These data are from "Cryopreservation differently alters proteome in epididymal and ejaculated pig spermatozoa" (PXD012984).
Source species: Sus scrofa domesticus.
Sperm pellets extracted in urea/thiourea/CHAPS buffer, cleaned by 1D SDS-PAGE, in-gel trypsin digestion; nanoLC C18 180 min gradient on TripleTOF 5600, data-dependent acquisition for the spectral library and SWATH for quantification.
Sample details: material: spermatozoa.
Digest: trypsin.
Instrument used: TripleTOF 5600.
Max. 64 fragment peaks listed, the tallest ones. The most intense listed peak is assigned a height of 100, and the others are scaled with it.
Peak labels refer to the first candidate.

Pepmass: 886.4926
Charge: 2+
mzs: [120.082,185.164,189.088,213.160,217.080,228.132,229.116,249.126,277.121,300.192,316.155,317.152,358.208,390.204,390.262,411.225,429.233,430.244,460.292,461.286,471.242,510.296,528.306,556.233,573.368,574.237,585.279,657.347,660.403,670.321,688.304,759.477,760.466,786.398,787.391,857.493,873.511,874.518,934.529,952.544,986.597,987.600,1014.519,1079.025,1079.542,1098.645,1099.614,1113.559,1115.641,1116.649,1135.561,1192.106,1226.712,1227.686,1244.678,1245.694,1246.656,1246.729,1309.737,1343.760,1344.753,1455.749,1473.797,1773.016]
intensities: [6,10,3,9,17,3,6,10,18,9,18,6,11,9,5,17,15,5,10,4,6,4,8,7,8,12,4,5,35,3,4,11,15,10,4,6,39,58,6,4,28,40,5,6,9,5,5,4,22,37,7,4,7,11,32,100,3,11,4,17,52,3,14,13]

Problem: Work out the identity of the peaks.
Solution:
185.164: a(2)
213.160: b(2)
300.192: b(3)
411.225: b(4)-H2O
429.233: b(4)
460.292: y(4)
471.242: internal-VEEL
510.296: b(5)-H2O
528.306: b(5)
573.368: y(5)
657.347: b(6)
660.403: y(6)
759.477: y(7)
786.398: b(7)
873.511: y(8)
986.597: y(9)
1115.641: y(10)
1244.678: y(11)
1343.760: y(12)
1455.749: y(13)-NH3

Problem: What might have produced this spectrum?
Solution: LVSEVEELNVSLATLR (99%)

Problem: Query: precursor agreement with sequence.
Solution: Using the theoretical m/z of 886.4936, one obtains an error of -1.2 ppm.

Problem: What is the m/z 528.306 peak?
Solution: The ion observed at m/z 528.306 is b(5). It represents the first 5 residues (LVSEV), charge 1+.

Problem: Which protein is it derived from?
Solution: Tektin (LOC110259951, A0A4X1SYW5), residues 377 to 392.

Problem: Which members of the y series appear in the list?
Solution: y4, y5, y6, y7, y8, y9, y10, y11 and y12.